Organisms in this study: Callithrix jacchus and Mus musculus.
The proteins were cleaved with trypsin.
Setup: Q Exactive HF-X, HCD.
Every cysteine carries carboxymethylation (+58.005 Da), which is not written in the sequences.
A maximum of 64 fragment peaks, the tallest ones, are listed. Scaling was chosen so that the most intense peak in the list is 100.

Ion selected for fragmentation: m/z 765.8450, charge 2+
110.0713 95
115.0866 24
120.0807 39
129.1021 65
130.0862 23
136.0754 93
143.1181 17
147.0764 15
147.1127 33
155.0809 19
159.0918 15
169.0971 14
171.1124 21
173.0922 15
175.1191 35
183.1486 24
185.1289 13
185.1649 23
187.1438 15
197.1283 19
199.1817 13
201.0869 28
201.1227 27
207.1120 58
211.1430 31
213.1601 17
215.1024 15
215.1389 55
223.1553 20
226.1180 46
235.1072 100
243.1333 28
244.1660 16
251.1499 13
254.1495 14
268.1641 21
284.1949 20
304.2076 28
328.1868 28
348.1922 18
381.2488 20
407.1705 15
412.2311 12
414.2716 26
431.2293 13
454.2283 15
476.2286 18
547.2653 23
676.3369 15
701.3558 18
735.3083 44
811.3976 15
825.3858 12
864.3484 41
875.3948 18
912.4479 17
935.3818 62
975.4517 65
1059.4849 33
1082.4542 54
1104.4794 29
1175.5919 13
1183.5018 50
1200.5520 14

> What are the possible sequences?
YALTFAEAQEACR, very strong, 99%

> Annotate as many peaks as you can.
120.0807 imm(F); 136.0754 imm(Y); 175.1191 y1; 207.1120 a2; 235.1072 b2; 348.1922 b3; 407.1705 y3; 431.2293 b4-H2O; 735.3083 y6; 864.3484 y7; 935.3818 y8; 1082.4542 y9; 1183.5018 y10

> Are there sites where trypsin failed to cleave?
There are none.

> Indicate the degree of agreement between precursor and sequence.
-4.3 ppm, based on a calculated m/z of 765.8483.

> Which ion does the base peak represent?
The ion observed at m/z 235.1072 is b2. It represents the first 2 residues (YA), charge 1+.

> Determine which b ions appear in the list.
b2 and b3.